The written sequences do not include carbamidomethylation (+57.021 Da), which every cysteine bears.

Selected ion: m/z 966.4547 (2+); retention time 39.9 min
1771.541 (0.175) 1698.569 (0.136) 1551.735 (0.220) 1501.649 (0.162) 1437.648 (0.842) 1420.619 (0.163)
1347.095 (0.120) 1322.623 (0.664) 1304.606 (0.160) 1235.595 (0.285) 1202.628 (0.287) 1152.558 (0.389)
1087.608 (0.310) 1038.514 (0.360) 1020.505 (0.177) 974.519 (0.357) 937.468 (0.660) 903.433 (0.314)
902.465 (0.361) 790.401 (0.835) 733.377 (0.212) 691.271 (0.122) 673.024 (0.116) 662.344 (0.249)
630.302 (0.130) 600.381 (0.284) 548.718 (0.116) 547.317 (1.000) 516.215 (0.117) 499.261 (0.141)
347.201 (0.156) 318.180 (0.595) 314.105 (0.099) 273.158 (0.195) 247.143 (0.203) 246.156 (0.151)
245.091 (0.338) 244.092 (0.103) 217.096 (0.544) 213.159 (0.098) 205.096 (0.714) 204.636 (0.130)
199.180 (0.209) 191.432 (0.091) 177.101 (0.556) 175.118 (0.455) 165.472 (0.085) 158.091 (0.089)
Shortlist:
#1 GFLIDSM[+15.9949]NTFGADSLTAR (secure)
Modifications: oxidation on M7
Molecular formula: C83H130N22O29S
Calculated mass: 1930.9095 Da
Precursor mass error: -7.6 ppm
Share of listed intensity explained: 61%
Cleavages seen: 13 of 17
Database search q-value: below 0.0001
Protein: Nucleoside recognition domain protein (Fjoh_0879, A5FLK4)
Position in protein: 408-425
Protein's organism: Flavobacterium johnsoniae
Residues the ladder does not order: G1-F2, D5-M7, S14-L15
Fragment ions: y1 = 175.118, y2 = 246.156, y3 = 347.201, y5 = 547.317, y6 = 662.344, y7 = 733.377, y8 = 790.401, y9 = 937.468, y10 = 1038.514, y11 = 1152.558, y14 = 1501.649, b2 = 205.096, b3 = 318.180, y1-NH3 = 158.091, y10-H2O = 1020.505, y12-CH4SO = 1235.595, y13-CH4SO = 1322.623, y14-CH4SO = 1437.648, a2 = 177.101, internal GAD = 244.092

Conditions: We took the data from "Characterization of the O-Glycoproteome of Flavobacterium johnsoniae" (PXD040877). The sample is from Flavobacterium johnsoniae UW101. Sample conditions: strain: UW101; material: soluble fraction; extract: SDS-PAGE gel bands, trypsin digest. The protease used was trypsin. Run on Orbitrap Fusion Lumos.